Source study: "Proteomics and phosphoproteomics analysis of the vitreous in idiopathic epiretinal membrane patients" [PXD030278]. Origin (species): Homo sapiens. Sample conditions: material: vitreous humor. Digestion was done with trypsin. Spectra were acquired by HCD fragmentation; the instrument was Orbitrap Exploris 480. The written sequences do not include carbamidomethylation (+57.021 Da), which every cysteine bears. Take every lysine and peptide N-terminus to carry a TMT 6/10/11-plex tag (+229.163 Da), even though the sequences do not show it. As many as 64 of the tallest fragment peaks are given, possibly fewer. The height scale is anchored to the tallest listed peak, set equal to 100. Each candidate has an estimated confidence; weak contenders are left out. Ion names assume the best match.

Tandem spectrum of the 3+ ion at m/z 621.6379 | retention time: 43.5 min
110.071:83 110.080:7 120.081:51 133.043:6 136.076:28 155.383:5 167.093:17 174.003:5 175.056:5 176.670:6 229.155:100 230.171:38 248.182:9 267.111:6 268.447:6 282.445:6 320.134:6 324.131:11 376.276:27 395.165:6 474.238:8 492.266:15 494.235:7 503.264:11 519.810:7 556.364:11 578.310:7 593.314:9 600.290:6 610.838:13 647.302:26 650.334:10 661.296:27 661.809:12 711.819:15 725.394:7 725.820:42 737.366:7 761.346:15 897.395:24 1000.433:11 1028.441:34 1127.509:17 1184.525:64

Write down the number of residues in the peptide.
Peptide length = 15 residues.

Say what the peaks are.
110.071 [imm. H], 120.081 [imm. F], 133.043 [imm. C(cam)], 229.155 [y_2], 230.171 [tag ion], 267.111 [internal-HE], 324.131 [internal-GHE], 395.165 [internal-GHEA], 503.264 [b_3], 650.334 [b_4], 661.296 [b_10 2+], 725.820 [b_11 2+], 737.366 [b_5], 761.346 [b_12 2+], 897.395 [b_6], 1028.441 [b_7], 1127.509 [b_8], 1184.525 [b_9]

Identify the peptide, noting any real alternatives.
GDTFSCMVGHEALPL, probability 99%

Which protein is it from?
Immunoglobulin heavy constant alpha 1 (IGHA1, P01876), residues 308 to 322.

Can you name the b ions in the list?
b3, b4, b5, b6, b7, b8, b9, b10, b11 and b12.